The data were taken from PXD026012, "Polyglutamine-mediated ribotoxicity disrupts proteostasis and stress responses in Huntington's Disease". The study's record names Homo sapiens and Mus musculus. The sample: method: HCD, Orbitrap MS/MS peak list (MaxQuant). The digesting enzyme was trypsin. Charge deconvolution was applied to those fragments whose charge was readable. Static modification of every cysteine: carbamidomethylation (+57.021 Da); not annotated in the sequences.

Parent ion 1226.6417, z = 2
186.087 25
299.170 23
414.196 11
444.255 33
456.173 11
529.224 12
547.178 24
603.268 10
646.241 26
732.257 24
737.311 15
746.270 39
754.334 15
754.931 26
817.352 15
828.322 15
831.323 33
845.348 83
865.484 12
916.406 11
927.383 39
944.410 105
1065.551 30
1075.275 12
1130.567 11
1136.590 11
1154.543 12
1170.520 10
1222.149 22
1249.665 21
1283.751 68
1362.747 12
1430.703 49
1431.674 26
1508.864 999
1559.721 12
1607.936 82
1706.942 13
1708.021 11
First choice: NAIDDGCVVPGAGAVEVALAEALIK
Posterior probability: 0.90
Mods: only the fixed ones
Chemical formula: C106H178N28O36S
Cleavages seen: 8 of 24
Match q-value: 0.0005
Source protein: T-complex protein 1 subunit zeta (Cct6a, P80317)
Neutral mass: 2451.269 Da
Fragment matches: 1283.751 = y13, 1508.864 = y16, 754.931 = y16++, 1607.936 = y17, 186.087 = b2, 299.170 = b3, 414.196 = b4, 529.224 = b5, 746.270 = b7, 845.348 = b8, 944.410 = b9, 828.322 = b8-NH3, 927.383 = b9-NH3, 817.352 = a8